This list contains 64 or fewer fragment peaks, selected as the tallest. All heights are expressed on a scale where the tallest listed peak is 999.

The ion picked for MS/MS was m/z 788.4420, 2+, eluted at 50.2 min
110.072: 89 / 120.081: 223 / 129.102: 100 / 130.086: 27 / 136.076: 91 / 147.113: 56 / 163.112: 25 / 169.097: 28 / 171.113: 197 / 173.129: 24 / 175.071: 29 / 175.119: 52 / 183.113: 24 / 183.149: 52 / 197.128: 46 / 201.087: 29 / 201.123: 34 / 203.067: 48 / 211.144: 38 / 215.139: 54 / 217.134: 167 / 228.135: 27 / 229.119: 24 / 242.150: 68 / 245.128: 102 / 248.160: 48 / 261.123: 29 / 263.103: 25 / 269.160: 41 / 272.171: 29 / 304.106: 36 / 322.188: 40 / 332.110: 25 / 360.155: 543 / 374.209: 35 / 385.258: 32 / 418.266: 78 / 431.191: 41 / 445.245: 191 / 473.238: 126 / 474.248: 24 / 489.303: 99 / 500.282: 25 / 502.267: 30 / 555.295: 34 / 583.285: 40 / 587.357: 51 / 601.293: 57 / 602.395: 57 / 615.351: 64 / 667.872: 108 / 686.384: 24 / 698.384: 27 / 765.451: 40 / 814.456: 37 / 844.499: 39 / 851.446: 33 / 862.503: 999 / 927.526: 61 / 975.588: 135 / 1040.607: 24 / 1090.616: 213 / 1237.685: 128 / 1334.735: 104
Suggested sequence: IGAPFDIPYLAGLTK, probability 0.99
Elemental formula: C76H118N16O20 | Mass error: -0.9 ppm | Backbone bonds with an ion: 11 of 14 | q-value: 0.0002
Annotation:
y1 147.113
y2 248.160
y4 418.266
y5 489.303
y7 765.451
y8 862.503
y9 975.588
y10 1090.616
y11 1237.685
y12 1334.735
y12++ 667.872
b2 171.113
b3 242.150
b6 601.293
y1-H2O 129.102
y1-NH3 130.086
y8-H2O 844.499
b6-H2O 583.285
int AP 169.097
int IP-CO 183.149
int LT-H2O 197.128
int DI-CO 201.123
int IP 211.144
int LT 215.139
int PF-CO 217.134
int DI 229.119
int PF 245.128
int PY 261.123
int FD 263.103
int PFD 360.155
int IPY 374.209
int APFD 431.191
int PYLA 445.245
int PFDI 473.238
int PYLAG 502.267
int PYLAGL 615.351
Imm-F 120.081
Imm-Y 136.076

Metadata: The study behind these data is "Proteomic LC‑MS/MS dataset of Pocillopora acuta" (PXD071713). Species sampled: Pocillopora acuta. The proteins underwent trypsin digestion. Recorded with HCD fragmentation (instrument: Q Exactive HF).